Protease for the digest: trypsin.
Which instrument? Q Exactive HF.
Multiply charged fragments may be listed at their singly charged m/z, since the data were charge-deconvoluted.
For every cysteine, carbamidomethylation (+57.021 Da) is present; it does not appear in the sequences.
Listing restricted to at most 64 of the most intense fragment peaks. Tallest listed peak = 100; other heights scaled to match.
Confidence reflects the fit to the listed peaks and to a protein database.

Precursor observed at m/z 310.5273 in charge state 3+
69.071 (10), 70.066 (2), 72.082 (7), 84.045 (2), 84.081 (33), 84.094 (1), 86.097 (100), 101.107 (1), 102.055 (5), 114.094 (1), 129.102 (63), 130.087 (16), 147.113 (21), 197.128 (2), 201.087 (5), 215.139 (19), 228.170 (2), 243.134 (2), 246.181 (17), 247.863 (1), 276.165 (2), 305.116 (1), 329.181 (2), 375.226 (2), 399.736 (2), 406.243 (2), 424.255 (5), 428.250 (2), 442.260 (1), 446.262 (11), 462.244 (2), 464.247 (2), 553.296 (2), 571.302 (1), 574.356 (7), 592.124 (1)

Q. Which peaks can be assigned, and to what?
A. y1 +K 147.113, y2 +V 246.181, b3 +KEA 329.181, b5 +EI 571.302, y1-H2O 129.102, y1-NH3 130.087, y2-H2O 228.170, b5-H2O 553.296, a1 101.107, int. EA 201.087, int. EI-CO 215.139, int. EI 243.134, immonium V 72.082, immonium E-H2O 84.045, immonium K-NH3 84.081, immonium L/I 86.097, immonium E 102.055

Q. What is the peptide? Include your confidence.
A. KEAEILVK, probability 99%

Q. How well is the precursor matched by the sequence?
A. The theoretical value, m/z 310.5271, yields a relative error of +0.8 ppm.